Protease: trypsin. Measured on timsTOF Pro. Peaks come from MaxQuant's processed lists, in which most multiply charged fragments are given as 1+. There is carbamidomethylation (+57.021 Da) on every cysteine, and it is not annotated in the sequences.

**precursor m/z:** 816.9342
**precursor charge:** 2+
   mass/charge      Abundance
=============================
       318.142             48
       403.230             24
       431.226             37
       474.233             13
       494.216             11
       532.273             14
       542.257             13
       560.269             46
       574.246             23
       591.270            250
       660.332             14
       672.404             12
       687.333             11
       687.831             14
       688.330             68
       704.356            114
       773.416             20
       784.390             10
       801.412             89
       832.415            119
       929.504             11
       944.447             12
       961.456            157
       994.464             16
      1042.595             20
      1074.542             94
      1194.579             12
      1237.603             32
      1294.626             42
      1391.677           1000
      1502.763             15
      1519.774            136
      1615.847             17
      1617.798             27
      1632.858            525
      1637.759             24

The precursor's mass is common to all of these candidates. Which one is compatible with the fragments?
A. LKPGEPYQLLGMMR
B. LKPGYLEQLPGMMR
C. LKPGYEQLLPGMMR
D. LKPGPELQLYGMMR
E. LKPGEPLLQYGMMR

Answer: B
The b and y ions that match come to 5 for A, 13 for B, 10 for C, 5 for D and 5 for E.

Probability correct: 99%
Interpreted peaks:
int. PGY 318.142
int. PGYL 431.226
y4 494.216
int. PGYLE 560.269
y5-NH3 574.246
y5 591.270
b6 672.404
y6-NH3 687.333
y12-NH3 2+ 687.831
int. PGYLEQ 688.330
y6 704.356
y7 832.415
b8 929.504
y8 961.456
b9 1042.595
y9 1074.542
y10 1237.603
y11 1294.626
y12 1391.677
y13 1519.774
precursor 1632.858